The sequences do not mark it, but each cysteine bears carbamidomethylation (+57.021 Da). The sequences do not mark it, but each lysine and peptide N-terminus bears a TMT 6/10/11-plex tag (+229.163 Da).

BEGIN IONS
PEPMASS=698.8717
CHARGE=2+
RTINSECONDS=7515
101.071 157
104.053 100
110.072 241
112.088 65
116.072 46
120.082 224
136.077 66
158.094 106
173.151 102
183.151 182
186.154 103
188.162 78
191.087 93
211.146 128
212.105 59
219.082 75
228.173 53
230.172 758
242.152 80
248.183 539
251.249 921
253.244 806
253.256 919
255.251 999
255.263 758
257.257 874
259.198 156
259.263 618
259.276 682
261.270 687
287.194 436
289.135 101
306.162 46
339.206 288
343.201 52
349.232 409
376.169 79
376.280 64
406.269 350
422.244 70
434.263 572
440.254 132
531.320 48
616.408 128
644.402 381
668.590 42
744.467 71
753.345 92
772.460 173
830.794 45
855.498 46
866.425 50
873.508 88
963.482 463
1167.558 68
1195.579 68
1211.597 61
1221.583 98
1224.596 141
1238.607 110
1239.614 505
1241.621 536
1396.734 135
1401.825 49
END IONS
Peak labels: [(306.162, "y2 +MR"), (753.345, "y6"), (866.425, "y7 +L"), (963.482, "y8 +P"), (287.194, "b1 +G"), (434.263, "b2 +F"), (531.320, "b3 +P"), (644.402, "b4 +L"), (772.460, "b5 +Q"), (873.508, "b6 +T"), (158.094, "y1-NH3"), (289.135, "y2-NH3"), (376.169, "y3-NH3"), (855.498, "b6-H2O"), (259.198, "a1"), (406.269, "a2"), (616.408, "a4"), (744.467, "a5"), (1396.734, "p"), (339.206, "PLQ internal"), (343.201, "LQT internal"), (440.254, "PLQT internal"), (101.071, "Q immonium"), (104.053, "M immonium"), (112.088, "R-NH3 immonium"), (120.082, "F immonium"), (230.172, "tag ion")]
What it could be:
1. GFPLQTMSMR (very high)
Modified residues: only the fixed ones; Elemental formula: C58[13C]4H102N15[15N]O16S2; Theoretical neutral mass: 1395.7206 Da; Precursor mass error: +5.9 ppm; Matched intensity: 32%; Protein match: Obscurin-RhoGEF (MGAL_10B050380, A0A8B6D3Z8); Location: 1024-1033; Neutral mass: 1395.729 Da; Peptide ends: one end was not made by the enzyme; Residues whose order the peaks leave open: M7-S8, M9-R10

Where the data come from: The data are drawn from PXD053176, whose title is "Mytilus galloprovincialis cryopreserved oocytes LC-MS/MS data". The sample was prepared from Mytilus galloprovincialis. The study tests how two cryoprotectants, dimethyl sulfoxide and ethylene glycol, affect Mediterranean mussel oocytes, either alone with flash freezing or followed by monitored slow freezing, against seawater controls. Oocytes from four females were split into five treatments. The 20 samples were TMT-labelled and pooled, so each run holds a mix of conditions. Proteins were digested with trypsin. Data were collected on LTQ Orbitrap Elite.